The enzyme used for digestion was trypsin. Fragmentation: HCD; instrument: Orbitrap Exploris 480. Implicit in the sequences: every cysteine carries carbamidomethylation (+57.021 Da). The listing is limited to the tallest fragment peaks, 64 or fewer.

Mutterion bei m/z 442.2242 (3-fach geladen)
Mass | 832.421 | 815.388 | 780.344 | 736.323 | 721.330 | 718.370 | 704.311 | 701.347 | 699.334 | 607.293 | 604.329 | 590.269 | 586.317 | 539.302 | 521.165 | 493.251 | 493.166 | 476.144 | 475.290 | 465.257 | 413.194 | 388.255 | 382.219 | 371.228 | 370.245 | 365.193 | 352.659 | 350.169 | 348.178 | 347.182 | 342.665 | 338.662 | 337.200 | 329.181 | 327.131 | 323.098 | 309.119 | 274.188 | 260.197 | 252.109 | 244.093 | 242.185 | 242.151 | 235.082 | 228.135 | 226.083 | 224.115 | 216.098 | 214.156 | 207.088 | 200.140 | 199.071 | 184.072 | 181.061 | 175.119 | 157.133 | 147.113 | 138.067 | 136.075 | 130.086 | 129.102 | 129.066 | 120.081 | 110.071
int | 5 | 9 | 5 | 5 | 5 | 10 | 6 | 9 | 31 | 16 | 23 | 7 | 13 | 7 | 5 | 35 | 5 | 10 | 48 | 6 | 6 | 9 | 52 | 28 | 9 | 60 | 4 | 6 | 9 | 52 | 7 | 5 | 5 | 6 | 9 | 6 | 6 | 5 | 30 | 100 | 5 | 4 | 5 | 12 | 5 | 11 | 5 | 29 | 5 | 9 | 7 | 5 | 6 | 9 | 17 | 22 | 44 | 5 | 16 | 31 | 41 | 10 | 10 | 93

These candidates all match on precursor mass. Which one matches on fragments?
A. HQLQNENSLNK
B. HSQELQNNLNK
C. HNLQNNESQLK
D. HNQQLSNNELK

Answer: C, HNLQNNESQLK.

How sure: near certain
Fragment annotation: immonium H 110.071, y1-H2O+ 129.102, y1-NH3+ 130.086, y1+ 147.113, internal-NL-CO 200.140, internal-LQ-CO 214.156, internal-SQ 216.098, a2+ 224.115, internal-NE-H2O 226.083, internal-NL 228.135, b2-NH3+ 235.082, internal-LQ 242.151, y2-H2O+ 242.185, internal-NE 244.093, b2+ 252.109, y2+ 260.197, internal-SQL 329.181, a3+ 337.200, b3-H2O+ 347.182, b6-NH3++ 352.659, b3+ 365.193, y3-H2O+ 370.245, y3-NH3+ 371.228, y3+ 388.255, a4+ 465.257, y4+ 475.290, b4+ 493.251, y5-H2O+ 586.317, b5-NH3+ 590.269, y5+ 604.329, b5+ 607.293, y6-NH3+ 701.347, b6-NH3+ 704.311, y6+ 718.370, b6+ 721.330, y7-NH3+ 815.388, y7+ 832.421